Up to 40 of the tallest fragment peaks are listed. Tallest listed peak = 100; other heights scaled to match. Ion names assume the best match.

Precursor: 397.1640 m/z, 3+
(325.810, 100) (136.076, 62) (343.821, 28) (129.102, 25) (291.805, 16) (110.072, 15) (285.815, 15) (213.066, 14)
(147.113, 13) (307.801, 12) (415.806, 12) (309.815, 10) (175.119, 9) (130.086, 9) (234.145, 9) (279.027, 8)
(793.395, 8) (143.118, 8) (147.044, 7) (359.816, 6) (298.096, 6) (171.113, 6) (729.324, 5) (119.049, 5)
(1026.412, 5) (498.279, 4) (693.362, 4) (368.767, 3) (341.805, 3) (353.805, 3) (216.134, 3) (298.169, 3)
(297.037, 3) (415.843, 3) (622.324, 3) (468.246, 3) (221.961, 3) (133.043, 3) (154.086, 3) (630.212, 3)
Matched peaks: 147.113 [y1 +K], 234.145 [y2 +S], 468.246 [y4 +AY], 729.324 [y6 +TC[Carbamidomethyl]], 1026.412 [y8 +C[Carbamidomethyl]H], 129.102 [y1-H2O], 130.086 [y1-NH3], 216.134 [y2-H2O], 110.072 [H immonium], 133.043 [C(cam) immonium], 136.076 [Y immonium]
Peptide: YC[Carbamidomethyl]HTC[Carbamidomethyl]AYSK [firm, 99%]
Mods: carbamidomethylation on C2 and carbamidomethylation on C5 | Chemical formula: C50H72N14O16S2 | Calculated mass: 1188.4692 Da | Matched intensity: 33% | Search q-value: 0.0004 | Source protein: Cysteine-rich PDZ-binding protein (LOC104246405, A0A1U7Y8S3) | Position in protein: 67-75 | Precursor neutral mass: 1188.470 Da | Stretches of unproven order: C2-H3, T4-C5, A6-Y7

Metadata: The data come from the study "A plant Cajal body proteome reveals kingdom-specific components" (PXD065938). Biological source: Nicotiana benthamiana. The sample: material: leaf; extract: streptavidin-enriched biotinylated proteins; treatment: biotin labelling; method: Q Exactive HF, top7; pooled peak list. Enzyme used for proteolysis: trypsin. Note that fragments of known charge are reported as if singly charged.